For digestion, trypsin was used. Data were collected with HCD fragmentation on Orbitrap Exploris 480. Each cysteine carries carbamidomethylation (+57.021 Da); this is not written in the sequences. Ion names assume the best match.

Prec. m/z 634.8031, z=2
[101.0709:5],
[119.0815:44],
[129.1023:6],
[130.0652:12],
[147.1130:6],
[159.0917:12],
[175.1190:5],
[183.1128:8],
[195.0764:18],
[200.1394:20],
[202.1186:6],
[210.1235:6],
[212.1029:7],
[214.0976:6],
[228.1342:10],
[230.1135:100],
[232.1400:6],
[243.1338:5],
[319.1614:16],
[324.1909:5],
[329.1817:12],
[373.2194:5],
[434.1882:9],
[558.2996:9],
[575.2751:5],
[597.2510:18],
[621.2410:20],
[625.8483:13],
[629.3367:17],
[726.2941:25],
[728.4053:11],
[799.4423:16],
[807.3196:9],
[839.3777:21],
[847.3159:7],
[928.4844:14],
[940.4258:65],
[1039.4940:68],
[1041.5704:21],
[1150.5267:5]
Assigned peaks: y1 (147.1130), y3 (319.1614), y4 (434.1882), y5 (597.2510), y6 (726.2941), y7 (839.3777), y8 (940.4258), y9 (1039.4940), b2 (230.1135), b3 (329.1817), y1-H2O (129.1023), y10-NH3 (1150.5267), y10-H2O++ (575.2751), b2-H2O (212.1029), a2 (202.1186), int(QV-CO) (200.1394), int(QV) (228.1342), int(IE) (243.1338), Imm-Q (101.0709)
Suggested sequence: TQVTIEYDGDK
Chance of being right: 0.99
PTMs: none
Molecular formula: C54H85N13O22
Explained intensity: 61%
Cleavages seen: 8 of 10
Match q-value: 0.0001
Measured neutral mass: 1267.592 Da